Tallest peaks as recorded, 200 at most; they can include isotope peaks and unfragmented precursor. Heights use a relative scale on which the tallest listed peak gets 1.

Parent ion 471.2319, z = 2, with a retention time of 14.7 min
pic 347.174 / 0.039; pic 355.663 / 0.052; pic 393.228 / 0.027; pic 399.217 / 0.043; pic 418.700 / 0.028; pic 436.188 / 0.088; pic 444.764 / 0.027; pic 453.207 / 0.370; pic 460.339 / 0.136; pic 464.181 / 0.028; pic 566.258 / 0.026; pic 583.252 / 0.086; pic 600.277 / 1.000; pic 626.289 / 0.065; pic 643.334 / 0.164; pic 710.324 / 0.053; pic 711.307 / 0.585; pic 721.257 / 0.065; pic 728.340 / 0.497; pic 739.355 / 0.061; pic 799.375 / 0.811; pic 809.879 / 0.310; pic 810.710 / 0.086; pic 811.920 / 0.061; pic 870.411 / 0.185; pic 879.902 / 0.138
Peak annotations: 347.174 int. AQF, 355.663 y5-H2O++, 436.188 y3-NH3, 453.207 y3, 583.252 y4-NH3, 600.277 y4, 710.324 y5-H2O, 711.307 y5-NH3, 728.340 y5, 799.375 y6, 870.411 y7
Best match: AAAQFYDR
Match confidence: 0.99
Modified residues: none | Chemical formula: C42H60N12O13 | Calculated mass: 940.4403 Da | Precursor mass error: +9.5 ppm | Matched intensity: 75% | Bonds covered: 5 of 7 | Neutral mass: 940.449 Da

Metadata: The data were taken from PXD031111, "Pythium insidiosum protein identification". Species sampled: Pythium sp. PV So7. Recorded for this sample: strain: Pi-S; material: cell-free culture filtrate; medium: Sabouraud dextrose broth; time: 7 days; treatment: 37 °C (body temperature). Proteins were cut into peptides with trypsin. MS instrument: Bruker Daltonics micrOTOF series.